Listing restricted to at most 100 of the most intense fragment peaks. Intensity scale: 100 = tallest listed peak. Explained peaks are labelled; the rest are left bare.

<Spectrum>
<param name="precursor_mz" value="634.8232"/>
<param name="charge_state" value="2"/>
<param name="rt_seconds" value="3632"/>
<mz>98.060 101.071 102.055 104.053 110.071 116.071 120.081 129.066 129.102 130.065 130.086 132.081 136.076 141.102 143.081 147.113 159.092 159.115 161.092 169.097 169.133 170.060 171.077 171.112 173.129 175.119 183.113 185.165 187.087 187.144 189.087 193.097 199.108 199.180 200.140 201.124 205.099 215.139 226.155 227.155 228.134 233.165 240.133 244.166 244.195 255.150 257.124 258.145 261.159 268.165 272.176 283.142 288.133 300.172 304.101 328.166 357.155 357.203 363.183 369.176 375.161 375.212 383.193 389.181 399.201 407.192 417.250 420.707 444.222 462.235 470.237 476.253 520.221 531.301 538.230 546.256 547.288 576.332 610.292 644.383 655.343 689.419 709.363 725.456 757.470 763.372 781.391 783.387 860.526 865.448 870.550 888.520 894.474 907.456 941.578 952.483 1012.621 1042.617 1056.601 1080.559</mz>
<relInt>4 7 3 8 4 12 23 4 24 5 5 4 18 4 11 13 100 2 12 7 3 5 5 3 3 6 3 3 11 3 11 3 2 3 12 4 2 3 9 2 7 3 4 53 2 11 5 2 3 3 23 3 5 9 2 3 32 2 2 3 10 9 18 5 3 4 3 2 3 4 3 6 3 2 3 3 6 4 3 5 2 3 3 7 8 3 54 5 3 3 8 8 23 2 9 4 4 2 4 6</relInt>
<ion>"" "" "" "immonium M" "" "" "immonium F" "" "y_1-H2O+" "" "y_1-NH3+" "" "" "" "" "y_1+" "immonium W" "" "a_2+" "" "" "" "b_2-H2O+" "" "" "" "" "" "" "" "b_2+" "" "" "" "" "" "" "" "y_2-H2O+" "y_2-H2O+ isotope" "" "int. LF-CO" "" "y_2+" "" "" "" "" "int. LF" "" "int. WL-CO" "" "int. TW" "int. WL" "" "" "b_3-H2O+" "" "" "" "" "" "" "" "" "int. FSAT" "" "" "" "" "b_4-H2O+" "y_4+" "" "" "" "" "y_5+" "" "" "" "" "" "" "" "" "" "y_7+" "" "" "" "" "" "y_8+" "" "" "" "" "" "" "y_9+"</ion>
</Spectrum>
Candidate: STWLFSATMPK
Conf.: firm
Monoisotopic mass: 1267.6271 Da
Precursor error: +3.7 ppm
Explained intensity: 55%
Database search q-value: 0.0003
Measured neutral mass: 1267.632 Da
Order not shown by the fragments: S1-T2, F5-S6, T8-M9

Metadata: This sample is of Maribacter sp. MAR_2009_72 origin. Recorded for this sample: strain: MAR_2009_72 (DSM 29384); material: cells; medium: HaHa_100V with 0.3 g/L casamino acids; treatment: galactose; dose: 2 g/L; time: harvest at OD600 0.25. Protease used: trypsin. MS2 spectra: HCD, acquired on Q Exactive HF.